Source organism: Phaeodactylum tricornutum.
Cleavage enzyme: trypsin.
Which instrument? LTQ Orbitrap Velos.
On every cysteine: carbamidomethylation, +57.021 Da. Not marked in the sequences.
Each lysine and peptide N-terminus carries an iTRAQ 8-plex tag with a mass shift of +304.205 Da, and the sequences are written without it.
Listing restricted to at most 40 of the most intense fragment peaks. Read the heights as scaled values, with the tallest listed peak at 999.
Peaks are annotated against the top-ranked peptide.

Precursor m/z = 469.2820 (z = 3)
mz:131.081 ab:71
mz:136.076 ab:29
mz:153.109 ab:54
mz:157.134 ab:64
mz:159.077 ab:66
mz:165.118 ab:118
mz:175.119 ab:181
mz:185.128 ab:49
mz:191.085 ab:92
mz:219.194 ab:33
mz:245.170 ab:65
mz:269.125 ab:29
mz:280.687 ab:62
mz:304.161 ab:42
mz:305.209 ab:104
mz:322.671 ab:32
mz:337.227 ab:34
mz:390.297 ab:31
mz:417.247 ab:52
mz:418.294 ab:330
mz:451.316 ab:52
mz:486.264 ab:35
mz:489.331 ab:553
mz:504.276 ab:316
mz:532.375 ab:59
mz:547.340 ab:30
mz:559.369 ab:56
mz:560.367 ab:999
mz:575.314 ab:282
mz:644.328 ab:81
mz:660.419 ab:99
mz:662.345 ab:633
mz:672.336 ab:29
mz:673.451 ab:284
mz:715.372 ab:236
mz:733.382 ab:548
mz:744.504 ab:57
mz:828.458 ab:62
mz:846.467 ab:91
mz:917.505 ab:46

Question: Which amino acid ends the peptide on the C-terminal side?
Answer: The residue is arginine (R).

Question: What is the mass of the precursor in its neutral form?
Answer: (m/z − 1.00728) × 3 = 1404.824 Da.

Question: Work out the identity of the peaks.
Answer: {"y1": 175.119, "y2": 304.161, "y3": 417.247, "y4": 504.276, "y5": 575.314, "y6": 662.345, "y7": 733.382, "y8": 846.467, "y9": 917.505, "b1": 418.294, "b2": 489.331, "b3": 560.367, "b4": 673.451, "y4-H2O": 486.264, "y6-H2O": 644.328, "y6-H2O 2+": 322.671, "y7-H2O": 715.372, "y8-H2O": 828.458, "a1": 390.297, "a3": 532.375, "internal AS-CO": 131.081, "internal AL-CO": 157.134, "internal AS": 159.077, "internal AL": 185.128}

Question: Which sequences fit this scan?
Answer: IAALASASLER - very high